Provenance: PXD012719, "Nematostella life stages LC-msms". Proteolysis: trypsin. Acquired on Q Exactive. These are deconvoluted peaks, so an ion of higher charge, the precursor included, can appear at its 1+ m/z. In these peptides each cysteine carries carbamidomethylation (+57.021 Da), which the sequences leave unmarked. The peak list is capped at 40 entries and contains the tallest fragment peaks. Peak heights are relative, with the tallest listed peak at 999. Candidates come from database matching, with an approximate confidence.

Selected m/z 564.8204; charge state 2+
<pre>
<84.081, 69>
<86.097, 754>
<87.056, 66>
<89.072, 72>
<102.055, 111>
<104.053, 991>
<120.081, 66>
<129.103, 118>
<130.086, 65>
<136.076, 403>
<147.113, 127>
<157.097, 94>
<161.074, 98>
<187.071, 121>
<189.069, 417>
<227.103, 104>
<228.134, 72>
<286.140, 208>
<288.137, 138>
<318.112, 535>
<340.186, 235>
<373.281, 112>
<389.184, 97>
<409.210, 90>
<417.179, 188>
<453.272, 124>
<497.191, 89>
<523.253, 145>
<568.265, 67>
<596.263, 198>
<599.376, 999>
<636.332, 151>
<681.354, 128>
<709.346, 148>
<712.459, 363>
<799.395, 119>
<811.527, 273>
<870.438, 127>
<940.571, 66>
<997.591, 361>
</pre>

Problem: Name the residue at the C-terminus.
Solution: It is lysine (K).

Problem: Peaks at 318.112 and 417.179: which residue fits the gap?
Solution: Difference 99.067, in line with valine (V) (residue mass 99.068).

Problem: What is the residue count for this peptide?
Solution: 10 residues.

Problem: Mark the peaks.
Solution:
* 147.113 = y1 +K
* 373.281 = y3 +LL
* 599.376 = y5 +PE
* 712.459 = y6 +I
* 811.527 = y7 +V
* 940.571 = y8 +E
* 997.591 = y9 +G
* 189.069 = b2 +MG
* 318.112 = b3 +E
* 417.179 = b4 +V
* 129.103 = y1-H2O
* 130.086 = y1-NH3
* 161.074 = a2
* 389.184 = a4
* 187.071 = int. GE
* 227.103 = int. PE
* 286.140 = int. GEV
* 340.186 = int. IPE
* 453.272 = int. IPEL
* 84.081 = imm. K-NH3
* 86.097 = imm. L/I
* 102.055 = imm. E
* 104.053 = imm. M

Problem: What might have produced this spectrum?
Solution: MGEVIPELLK
Match confidence: firm

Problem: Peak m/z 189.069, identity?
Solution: m/z 189.069 is labelled b2, which refers to the first 2 residues (MG), charge 1+.